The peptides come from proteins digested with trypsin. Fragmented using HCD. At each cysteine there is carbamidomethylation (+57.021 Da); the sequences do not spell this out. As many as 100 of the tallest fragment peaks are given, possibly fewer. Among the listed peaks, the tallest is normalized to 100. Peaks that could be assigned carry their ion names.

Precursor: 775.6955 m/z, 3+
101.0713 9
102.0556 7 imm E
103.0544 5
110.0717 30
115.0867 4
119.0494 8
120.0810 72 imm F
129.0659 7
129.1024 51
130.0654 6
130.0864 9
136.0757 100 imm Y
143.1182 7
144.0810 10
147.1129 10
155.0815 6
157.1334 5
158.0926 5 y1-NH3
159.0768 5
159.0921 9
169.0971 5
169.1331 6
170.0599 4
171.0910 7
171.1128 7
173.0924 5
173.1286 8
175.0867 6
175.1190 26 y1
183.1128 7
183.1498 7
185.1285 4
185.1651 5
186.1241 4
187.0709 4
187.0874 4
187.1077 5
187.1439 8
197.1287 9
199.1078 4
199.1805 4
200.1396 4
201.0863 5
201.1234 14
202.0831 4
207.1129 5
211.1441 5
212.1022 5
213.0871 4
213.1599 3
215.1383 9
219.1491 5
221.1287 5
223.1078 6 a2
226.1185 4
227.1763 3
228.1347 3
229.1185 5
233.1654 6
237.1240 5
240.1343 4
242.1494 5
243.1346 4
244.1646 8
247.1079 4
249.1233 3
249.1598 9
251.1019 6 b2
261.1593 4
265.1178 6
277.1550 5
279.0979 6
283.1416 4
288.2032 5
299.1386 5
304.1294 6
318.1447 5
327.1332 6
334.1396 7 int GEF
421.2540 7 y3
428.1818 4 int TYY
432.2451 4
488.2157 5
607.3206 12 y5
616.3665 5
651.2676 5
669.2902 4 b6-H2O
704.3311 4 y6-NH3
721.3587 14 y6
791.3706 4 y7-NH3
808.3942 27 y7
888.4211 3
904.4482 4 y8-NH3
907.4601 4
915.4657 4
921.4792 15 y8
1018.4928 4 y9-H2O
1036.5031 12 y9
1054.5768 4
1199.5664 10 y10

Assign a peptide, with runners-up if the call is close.
1) YSYTATYYIYDLSNGEFVR (confidence 99%)